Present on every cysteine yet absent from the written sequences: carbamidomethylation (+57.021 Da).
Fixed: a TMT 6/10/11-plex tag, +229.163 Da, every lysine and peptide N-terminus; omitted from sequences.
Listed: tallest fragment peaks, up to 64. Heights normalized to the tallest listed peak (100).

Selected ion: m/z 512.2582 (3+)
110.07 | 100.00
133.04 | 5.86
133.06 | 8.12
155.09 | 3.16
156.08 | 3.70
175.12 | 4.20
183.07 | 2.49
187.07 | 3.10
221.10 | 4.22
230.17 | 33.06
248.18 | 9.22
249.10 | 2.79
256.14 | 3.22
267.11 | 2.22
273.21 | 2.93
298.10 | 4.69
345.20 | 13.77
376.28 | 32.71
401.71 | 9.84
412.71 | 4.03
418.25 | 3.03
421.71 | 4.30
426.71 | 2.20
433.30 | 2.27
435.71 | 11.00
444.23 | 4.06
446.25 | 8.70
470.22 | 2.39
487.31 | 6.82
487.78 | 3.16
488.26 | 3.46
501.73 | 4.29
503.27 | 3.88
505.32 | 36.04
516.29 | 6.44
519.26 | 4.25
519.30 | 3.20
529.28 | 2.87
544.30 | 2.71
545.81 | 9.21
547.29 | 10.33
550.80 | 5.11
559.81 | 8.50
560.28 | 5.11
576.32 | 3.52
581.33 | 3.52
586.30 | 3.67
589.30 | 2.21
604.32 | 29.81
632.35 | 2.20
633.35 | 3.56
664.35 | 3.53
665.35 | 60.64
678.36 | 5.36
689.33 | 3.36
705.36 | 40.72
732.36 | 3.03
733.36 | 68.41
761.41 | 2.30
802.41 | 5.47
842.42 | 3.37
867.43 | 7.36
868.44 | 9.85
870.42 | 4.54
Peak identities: {"376.28": "y1", "505.32": "y2", "665.35": "y3", "802.41": "y4", "401.71": "y4²⁺", "345.20": "b1", "446.25": "b2", "547.29": "b3", "604.32": "b4", "733.36": "b5", "870.42": "b6", "435.71": "b6²⁺", "487.31": "y2-H2O", "529.28": "b3-H2O", "586.30": "b4-H2O", "426.71": "b6-H2O²⁺", "418.25": "a2", "519.30": "a3", "576.32": "a4", "705.36": "a5", "842.42": "a6", "187.07": "GE internal", "249.10": "EH-H2O internal", "267.11": "EH internal", "298.10": "HC internal", "110.07": "imm. H", "133.04": "imm. C(cam)", "230.17": "intact tag"}
Peptide: N[Deamidated]TTGEHCEK (99%)
Mods: deamidation on N1 | Calculated monoisotopic mass: 1533.7499 Da | Matched intensity: 76% | Protein match: Laminin subunit alpha-4 (Lama4, P97927) | Residues: 104-112 | Protein's organism: Mus musculus | Residues whose order the peaks leave open: none

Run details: Species: Mus musculus. The sample: strain: C57BL/6J; material: pancreatic islets.